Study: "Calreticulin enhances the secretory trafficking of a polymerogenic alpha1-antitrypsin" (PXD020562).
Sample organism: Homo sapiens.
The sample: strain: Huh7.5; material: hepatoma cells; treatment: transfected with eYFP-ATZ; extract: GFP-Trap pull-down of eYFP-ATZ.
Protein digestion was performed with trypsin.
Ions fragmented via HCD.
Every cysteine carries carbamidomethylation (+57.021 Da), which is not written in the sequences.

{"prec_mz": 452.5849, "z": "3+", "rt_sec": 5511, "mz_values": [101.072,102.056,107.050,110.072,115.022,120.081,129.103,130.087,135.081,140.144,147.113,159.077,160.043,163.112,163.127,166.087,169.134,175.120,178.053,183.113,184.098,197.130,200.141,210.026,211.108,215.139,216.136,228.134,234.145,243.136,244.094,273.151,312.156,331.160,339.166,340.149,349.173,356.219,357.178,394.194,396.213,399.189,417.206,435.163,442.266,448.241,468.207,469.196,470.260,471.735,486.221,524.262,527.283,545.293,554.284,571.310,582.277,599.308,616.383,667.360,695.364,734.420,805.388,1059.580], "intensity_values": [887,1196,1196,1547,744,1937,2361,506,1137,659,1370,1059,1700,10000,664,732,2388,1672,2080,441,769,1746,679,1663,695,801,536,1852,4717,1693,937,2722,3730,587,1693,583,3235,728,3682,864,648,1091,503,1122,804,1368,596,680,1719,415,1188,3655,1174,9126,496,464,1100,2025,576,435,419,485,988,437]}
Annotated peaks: {"147.113": "y1 +K", "234.145": "y2 +S", "349.173": "y3 +D", "448.241": "y4 +V", "545.293": "y5 +P", "273.151": "y5^2", "243.136": "b2 +IE", "357.178": "b3 +N", "470.260": "b4 +L", "599.308": "b5 +E", "129.103": "y1-H2O", "130.087": "y1-NH3", "216.136": "y2-H2O", "331.160": "y3-H2O", "166.087": "y3-H2O^2", "527.283": "y5-H2O", "339.166": "b3-H2O", "340.149": "b3-NH3", "582.277": "b5-NH3", "695.364": "b6-NH3", "215.139": "a2", "442.266": "a4", "571.310": "a5", "312.156": "int PVD", "356.219": "int LEL", "399.189": "int PVDS", "486.221": "int ENLE", "102.056": "Imm-E"}
Leading candidate: IENLELVPVDSK
Posterior probability: 99%
Other candidates: none close
Modified residues: none
Intensity explained: 52%
Protein match: Villin-1 (VIL1, P09327)
Residues: 405-416
Protein's organism: Homo sapiens
Precursor neutral mass: 1354.733 Da
Residues the ladder does not order: I1-E2, L6-V7